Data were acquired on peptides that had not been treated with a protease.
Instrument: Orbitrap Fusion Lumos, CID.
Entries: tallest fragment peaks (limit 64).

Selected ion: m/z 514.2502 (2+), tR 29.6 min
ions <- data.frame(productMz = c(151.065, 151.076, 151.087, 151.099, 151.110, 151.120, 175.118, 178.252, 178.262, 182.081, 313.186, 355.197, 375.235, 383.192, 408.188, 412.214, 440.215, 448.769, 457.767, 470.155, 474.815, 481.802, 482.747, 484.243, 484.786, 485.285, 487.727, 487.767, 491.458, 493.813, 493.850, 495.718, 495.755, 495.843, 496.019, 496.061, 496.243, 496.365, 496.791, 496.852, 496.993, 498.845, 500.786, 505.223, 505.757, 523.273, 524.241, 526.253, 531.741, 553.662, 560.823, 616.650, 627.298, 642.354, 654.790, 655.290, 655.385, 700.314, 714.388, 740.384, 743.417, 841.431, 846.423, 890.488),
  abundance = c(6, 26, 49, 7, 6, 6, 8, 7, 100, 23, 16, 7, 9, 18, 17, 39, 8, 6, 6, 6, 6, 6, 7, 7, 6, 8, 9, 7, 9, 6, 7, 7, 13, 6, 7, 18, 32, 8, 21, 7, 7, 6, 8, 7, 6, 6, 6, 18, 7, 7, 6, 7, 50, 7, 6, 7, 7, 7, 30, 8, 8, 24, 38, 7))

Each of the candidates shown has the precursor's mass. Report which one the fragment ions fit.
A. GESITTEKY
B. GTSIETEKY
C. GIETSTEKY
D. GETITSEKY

GETITSEKY, labeled D.

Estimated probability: 0.99
Peak labels: 182.081 y1 +Y | 526.253 y4 +SEK | 627.298 y5 +T | 740.384 y6 +I | 841.431 y7 +T | 846.423 b8 | 412.214 y7-H2O 2+ | 383.192 b4-H2O | 484.243 b5-H2O | 700.314 b7-H2O